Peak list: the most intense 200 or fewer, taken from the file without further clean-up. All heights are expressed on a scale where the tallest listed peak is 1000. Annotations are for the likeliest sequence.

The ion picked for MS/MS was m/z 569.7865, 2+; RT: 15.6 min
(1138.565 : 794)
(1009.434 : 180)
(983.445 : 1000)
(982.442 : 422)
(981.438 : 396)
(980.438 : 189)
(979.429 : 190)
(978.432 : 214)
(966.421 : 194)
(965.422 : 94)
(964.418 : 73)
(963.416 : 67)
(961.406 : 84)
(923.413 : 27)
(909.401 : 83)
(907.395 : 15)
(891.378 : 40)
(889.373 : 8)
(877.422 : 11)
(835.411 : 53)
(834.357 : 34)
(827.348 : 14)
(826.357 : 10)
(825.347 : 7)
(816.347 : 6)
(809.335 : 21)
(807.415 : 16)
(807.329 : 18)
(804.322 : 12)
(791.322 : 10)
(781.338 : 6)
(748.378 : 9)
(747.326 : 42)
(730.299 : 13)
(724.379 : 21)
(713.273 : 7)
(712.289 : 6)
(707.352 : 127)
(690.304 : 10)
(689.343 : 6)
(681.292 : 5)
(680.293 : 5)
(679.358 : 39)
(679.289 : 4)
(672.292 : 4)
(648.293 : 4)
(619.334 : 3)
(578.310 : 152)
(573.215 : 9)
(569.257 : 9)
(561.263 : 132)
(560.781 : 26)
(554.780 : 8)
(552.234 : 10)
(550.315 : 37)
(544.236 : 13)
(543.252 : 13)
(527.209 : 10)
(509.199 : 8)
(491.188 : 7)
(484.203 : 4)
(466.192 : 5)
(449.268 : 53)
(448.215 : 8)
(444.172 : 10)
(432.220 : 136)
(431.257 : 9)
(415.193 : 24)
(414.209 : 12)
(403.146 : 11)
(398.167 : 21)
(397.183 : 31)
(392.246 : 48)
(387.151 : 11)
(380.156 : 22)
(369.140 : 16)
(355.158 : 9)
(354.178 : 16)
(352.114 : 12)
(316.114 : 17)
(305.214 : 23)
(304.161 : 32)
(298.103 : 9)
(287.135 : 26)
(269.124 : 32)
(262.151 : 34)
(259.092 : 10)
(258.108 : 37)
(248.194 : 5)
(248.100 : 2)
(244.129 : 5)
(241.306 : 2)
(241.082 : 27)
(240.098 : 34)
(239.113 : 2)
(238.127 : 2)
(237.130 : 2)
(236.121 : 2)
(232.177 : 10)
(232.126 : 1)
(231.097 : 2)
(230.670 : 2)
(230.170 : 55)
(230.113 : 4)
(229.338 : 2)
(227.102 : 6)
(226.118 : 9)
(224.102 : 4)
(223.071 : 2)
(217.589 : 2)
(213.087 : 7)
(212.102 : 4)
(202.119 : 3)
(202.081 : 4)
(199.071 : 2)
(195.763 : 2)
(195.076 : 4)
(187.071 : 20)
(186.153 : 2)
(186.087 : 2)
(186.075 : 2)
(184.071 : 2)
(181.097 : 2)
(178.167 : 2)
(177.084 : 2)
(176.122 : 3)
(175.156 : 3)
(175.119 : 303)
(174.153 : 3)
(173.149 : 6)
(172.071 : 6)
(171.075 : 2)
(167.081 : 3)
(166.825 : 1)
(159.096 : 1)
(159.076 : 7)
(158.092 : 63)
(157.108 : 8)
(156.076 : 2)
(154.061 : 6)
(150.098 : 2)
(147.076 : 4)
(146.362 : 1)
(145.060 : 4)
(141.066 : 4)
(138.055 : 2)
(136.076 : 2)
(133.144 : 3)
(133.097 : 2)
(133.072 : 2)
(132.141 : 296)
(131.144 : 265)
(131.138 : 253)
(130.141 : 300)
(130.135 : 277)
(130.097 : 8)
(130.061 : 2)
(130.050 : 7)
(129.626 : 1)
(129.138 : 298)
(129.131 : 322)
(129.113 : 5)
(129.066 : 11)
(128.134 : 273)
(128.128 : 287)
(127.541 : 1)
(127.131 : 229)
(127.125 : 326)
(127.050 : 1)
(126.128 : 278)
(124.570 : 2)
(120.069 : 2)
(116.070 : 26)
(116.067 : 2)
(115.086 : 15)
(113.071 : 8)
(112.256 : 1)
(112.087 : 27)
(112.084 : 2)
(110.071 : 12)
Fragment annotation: 175.119 = y1, 304.161 = y2, 432.220 = y3, 561.263 = y4, 690.304 = y5, 747.326 = y6, 392.246 = b1, 449.268 = b2, 578.310 = b3, 707.352 = b4, 835.411 = b5, 157.108 = y1-18, 158.092 = y1-17, 287.135 = y2-17, 414.209 = y3-18, 415.193 = y3-17, 543.252 = y4-18, 544.236 = y4-17, 672.292 = y5-18, 730.299 = y6-17, 431.257 = b2-18, 689.343 = b4-18, 550.315 = a3, 679.358 = a4, 807.415 = a5, 560.781 = p-18^2, 1138.565 = p, 298.103 = int. GEE-18, 316.114 = int. GEE, 369.140 = int. EEQ-18, 387.151 = int. EEQ, 444.172 = int. GEEQ, 112.087 = imm R-17, 129.113 = imm R, 305.214 = cleaved tag, 126.128 = tag reporter, 127.125 = tag reporter, 127.131 = tag reporter, 128.128 = tag reporter, 128.134 = tag reporter, 129.131 = tag reporter, 129.138 = tag reporter, 130.135 = tag reporter, 130.141 = tag reporter, 131.138 = tag reporter, 131.144 = tag reporter, 132.141 = tag reporter, 133.144 = tag reporter, 159.096 = y1-17+i, 176.122 = y1+i
Peptide call: [TMTpro]-SGEEQER (confidence 0.99)
Molecular formula: C39[13C]7H76N12[15N]2O19
Precursor mass error: -0.2 ppm
Share of listed intensity explained: 58%
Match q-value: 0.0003
Protein: R3H domain-containing protein 4 (R3hdm4, Q4VBF2)
Residues: 122-128
Species: Mus musculus
Measured neutral mass: 1137.558 Da

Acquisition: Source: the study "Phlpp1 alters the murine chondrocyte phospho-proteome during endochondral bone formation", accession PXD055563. The biological source of the sample is Mus musculus. Recorded for this sample: material: chondrocytes; extract: total protein (unenriched); fraction: 02. Peptides were produced with trypsin as the protease. Measurements were performed with Orbitrap Fusion Lumos as the instrument.